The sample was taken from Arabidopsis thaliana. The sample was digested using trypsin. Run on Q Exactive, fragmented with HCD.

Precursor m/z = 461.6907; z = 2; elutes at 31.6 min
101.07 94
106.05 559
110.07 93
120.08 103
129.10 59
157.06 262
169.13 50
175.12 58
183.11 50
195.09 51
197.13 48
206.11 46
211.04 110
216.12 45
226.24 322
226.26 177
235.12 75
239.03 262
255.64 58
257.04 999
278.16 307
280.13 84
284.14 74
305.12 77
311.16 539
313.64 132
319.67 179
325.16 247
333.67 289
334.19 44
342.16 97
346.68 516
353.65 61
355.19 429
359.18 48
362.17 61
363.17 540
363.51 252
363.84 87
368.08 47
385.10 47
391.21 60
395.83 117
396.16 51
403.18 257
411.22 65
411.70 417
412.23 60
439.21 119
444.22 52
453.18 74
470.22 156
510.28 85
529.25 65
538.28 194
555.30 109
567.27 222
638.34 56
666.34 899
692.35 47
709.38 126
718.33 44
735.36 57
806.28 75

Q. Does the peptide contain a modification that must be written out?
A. Yes, it carries trioxidation on C7.

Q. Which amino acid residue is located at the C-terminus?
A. Serine (S).

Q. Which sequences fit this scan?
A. VPHGFQC(triox)S [0.90]

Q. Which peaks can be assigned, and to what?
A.
mz,ion
106.05,y1
257.04,y2
385.10,y3
197.13,b2
334.19,b3
391.21,b4
538.28,b5
666.34,b6
333.67,b6^2
239.03,y2-H2O
368.08,y3-NH3
806.28,y7-NH3
325.16,b6-NH3^2
169.13,a2
510.28,a5
638.34,a6
453.18,prec-NH3^2
342.16,int. HGF
439.21,int. PHGF
470.22,int. HGFQ
567.27,int. PHGFQ
101.07,imm(Q)
110.07,imm(H)
120.08,imm(F)

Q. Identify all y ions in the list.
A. y1, y2 and y3.

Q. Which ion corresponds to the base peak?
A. You are looking at y2 at m/z 257.04, which corresponds to the last 2 residues (CS), charge 1+.